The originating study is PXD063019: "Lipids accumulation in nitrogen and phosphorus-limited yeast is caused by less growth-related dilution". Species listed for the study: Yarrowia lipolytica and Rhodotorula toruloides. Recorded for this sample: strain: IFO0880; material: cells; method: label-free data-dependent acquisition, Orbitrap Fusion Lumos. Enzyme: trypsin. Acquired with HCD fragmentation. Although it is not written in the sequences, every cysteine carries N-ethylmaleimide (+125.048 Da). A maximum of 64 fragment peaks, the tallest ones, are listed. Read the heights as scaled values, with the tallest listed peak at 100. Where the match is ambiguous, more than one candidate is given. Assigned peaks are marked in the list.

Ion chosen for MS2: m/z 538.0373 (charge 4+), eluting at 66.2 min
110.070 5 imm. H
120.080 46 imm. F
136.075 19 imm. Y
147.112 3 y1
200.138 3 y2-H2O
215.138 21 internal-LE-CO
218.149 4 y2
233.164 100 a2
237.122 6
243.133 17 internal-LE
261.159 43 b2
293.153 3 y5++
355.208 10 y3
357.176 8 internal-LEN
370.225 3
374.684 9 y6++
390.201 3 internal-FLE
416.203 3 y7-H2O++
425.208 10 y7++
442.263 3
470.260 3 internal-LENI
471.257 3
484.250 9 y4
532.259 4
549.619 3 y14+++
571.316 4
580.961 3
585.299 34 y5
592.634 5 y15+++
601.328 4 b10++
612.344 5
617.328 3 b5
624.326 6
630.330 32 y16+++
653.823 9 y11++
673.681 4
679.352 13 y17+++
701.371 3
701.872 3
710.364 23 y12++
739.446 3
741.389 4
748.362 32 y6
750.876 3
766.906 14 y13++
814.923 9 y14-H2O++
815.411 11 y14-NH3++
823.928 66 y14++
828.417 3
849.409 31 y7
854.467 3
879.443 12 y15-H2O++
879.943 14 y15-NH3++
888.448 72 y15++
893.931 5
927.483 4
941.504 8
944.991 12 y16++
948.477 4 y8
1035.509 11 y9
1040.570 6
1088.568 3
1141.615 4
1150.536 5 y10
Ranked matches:
1. IFLENIIRDSVTYTEHAK, 99%
PTMs: none; Chemical formula: C97H153N25O30; Monoisotopic mass: 2148.1215 Da; Share of listed intensity explained: 89%; Bonds covered: 17 of 17; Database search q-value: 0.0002; Residues whose order the peaks leave open: none